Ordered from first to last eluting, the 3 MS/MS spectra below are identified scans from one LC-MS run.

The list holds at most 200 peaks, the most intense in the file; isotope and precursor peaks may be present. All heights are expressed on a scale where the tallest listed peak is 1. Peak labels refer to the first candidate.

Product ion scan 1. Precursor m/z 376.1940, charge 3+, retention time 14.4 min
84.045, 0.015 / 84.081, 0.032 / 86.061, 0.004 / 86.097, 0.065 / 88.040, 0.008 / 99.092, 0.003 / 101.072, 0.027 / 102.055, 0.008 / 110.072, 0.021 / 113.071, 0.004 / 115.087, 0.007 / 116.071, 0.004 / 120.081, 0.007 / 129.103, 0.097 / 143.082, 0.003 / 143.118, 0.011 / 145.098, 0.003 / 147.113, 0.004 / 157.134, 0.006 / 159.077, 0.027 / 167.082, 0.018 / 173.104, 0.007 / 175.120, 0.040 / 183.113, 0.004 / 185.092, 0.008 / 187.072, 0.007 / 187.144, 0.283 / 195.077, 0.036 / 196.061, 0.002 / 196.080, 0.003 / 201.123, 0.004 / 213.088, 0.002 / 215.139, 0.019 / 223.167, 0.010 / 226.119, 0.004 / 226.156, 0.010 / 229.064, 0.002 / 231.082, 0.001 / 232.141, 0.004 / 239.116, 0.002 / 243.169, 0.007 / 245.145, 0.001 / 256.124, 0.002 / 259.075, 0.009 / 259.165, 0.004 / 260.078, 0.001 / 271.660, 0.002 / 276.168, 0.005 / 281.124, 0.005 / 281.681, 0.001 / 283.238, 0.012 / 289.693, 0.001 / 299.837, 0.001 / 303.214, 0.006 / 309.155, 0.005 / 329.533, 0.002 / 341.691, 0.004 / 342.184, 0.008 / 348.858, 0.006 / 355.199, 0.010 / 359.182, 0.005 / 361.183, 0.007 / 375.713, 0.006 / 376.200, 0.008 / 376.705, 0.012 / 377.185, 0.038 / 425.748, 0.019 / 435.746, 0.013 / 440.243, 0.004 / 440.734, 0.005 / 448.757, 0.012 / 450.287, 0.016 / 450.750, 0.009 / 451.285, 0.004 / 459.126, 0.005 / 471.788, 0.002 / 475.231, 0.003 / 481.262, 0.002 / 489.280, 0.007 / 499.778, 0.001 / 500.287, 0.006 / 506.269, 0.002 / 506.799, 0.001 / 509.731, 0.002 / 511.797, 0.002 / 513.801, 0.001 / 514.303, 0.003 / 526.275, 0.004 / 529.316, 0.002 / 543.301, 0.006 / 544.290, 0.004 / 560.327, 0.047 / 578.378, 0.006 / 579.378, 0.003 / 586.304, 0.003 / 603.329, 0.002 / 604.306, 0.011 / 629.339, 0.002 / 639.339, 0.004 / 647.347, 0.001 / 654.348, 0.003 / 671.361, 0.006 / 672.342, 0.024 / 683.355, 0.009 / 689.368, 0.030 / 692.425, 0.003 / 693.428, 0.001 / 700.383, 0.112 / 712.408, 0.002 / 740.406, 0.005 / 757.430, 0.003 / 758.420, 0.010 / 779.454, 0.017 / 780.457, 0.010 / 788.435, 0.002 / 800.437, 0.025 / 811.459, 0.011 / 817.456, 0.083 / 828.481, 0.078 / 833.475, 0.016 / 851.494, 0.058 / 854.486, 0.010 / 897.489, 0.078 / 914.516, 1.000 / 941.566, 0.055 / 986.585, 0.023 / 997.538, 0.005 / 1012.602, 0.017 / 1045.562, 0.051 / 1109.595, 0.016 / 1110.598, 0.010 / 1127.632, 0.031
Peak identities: imm. E-H2O = 84.045; imm. K-NH3 = 84.081; a1 = 102.055; imm. F = 120.081; y1 = 175.120; b2-CH4SO = 213.088; b2-H2O = 259.075; b2-H2O 13C = 260.078; y4 2+ = 289.693; y2 = 303.214; y7 2+ = 425.748; y3 = 450.287; y4 = 578.378; y4 13C = 579.378; y5 = 692.425; y5 13C = 693.428; y6 = 779.454; y6 13C = 780.457; y7-NH3 = 833.475; y8 = 997.538
Candidates:
1. EM[Oxidation]ASNKFKR [90%]
Mass error: +0.1 ppm

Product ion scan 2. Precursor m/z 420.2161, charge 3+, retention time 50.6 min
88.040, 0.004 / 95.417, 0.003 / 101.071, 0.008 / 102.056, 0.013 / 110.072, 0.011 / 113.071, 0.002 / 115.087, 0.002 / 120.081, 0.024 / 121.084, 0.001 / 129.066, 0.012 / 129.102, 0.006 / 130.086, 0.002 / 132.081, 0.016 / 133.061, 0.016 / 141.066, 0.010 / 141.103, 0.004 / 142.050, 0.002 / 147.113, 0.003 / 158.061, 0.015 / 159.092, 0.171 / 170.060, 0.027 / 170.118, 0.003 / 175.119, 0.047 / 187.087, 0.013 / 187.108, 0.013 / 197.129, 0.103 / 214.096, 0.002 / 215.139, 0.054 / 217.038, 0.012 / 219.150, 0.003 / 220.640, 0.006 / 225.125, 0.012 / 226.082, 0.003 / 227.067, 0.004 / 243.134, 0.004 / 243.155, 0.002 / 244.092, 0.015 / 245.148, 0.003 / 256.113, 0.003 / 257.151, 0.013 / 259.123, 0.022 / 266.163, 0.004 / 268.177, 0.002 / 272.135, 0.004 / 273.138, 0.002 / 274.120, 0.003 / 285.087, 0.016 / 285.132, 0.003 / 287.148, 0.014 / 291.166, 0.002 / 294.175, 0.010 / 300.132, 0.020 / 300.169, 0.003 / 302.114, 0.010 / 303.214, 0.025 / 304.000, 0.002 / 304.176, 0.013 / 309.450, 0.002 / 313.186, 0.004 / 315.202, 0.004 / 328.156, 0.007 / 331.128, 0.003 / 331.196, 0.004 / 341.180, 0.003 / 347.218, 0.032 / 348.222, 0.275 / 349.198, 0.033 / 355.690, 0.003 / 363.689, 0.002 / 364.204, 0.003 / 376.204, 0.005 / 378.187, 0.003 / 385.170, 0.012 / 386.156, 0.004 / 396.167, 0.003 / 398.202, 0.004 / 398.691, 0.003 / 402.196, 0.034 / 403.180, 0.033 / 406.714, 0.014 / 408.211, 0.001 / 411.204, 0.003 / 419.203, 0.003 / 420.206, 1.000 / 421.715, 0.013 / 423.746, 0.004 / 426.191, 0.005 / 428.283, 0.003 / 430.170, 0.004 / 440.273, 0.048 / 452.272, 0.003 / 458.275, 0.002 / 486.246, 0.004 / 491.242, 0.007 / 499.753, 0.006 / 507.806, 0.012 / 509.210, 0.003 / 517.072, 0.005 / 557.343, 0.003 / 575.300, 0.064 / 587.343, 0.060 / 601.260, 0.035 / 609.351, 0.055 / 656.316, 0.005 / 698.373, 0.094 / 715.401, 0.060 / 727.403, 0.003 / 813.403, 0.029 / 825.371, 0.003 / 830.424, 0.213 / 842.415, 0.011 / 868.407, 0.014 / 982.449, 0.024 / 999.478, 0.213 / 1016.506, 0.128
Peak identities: imm. D = 88.040; imm. Q = 101.071; a1 = 102.056; imm. H = 110.072; imm. F = 120.081; imm. F 13C = 121.084; imm. W = 159.092; y1 = 175.119; a2 = 215.139; y3 2+ = 220.640; b2-H2O = 225.125; b2 = 243.134; int DQ = 244.092; int HK = 266.163; int WD-CO = 274.120; y4 2+ = 294.175; int LW = 300.169; int WD = 302.114; y2 = 303.214; y6-H2O 2+ = 406.714; b3-H2O = 411.204; int WDQ = 430.170; y3 = 440.273; y7-H2O 2+ = 499.753; y4 = 587.343; y5-NH3 = 698.373; y5 = 715.401; y6-NH3 = 813.403; y6 = 830.424; y7-NH3 = 999.478; y7 = 1016.506
Candidates:
1. ELWDQFHKR [99%]
Mass error: +0.8 ppm

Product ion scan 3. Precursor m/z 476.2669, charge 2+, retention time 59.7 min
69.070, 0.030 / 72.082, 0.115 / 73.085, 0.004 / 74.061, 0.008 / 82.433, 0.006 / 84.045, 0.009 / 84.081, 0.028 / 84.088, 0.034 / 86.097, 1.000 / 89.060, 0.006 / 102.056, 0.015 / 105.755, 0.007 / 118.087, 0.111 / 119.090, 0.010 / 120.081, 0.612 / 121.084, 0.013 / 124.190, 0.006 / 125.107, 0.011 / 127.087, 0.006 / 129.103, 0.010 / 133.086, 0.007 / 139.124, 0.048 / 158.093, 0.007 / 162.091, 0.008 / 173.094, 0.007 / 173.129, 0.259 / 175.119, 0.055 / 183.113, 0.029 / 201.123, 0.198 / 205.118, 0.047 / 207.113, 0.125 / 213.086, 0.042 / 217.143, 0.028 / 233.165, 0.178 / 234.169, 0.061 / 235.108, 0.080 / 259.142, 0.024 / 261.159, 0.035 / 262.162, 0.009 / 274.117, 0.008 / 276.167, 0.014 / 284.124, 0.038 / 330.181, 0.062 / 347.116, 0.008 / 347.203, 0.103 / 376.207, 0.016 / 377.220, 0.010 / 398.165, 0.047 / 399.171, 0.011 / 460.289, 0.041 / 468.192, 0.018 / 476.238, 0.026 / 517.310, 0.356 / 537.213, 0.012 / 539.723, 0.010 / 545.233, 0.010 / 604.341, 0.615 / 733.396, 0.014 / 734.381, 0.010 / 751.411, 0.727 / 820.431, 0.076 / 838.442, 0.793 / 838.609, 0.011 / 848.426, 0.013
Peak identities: imm. T = 74.061; imm. L/I = 86.097; imm. F = 120.081; imm. F 13C = 121.084; y1-NH3 = 158.093; int AT = 173.094; a2 = 173.129; y1 = 175.119; b2-H2O = 183.113; b2 = 201.123; int SF-CO = 207.113; int SF = 235.108; y2-NH3 = 259.142; y2 = 276.167; b3-H2O = 330.181; y3 = 347.203; y7 2+ = 376.207; y4 = 460.289; y5 = 517.310; y6 = 604.341; y7-H2O = 733.396; y7-NH3 = 734.381; y7 = 751.411; y8-H2O = 820.431; y8 = 838.442
Candidates:
1. ISFSGIATR [99%]
Mass error: +0.8 ppm

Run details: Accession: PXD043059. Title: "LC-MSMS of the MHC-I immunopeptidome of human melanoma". The sample under study is from Homo sapiens. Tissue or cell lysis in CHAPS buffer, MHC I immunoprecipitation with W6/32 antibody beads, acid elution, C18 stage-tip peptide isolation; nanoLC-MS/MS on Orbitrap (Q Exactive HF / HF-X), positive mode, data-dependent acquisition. Conditions of this sample: extract: MHC class I immunoprecipitated peptides. Undigested sample; no protease applied.